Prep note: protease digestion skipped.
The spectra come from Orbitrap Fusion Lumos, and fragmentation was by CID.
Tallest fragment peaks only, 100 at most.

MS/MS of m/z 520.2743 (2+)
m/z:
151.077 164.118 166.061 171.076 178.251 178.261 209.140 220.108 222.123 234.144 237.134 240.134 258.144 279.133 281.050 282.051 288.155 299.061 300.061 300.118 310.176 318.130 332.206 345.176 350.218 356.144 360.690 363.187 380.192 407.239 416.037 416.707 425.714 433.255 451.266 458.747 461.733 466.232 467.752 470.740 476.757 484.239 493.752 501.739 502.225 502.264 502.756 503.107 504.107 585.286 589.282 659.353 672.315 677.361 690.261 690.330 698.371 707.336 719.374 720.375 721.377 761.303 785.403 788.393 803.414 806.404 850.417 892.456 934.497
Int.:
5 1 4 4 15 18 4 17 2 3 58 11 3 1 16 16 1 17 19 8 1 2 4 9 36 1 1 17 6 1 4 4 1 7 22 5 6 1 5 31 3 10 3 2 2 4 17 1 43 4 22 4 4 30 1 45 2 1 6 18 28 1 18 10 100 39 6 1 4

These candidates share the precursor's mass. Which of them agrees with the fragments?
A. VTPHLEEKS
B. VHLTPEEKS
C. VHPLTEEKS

Option B. Per candidate, the matched b and y ions number 7 for A, 13 for B and 9 for C.

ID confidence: confident, 99%
Identified fragments:
209.140 → a2
234.144 → y2
237.134 → b2
240.134 → internal EK-H2O
258.144 → internal EK
332.206 → b3-H2O
345.176 → y3-H2O
350.218 → b3
356.144 → internal PEE
363.187 → y3
433.255 → b4-H2O
451.266 → b4
458.747 → b8-H2O++
461.733 → y8-H2O++
467.752 → b8++
470.740 → y8++
484.239 → internal PEEK
589.282 → y5
659.353 → b6-H2O
672.315 → y6-H2O
677.361 → b6
690.330 → y6
785.403 → y7-H2O
788.393 → b7-H2O
803.414 → y7
806.404 → b7
934.497 → b8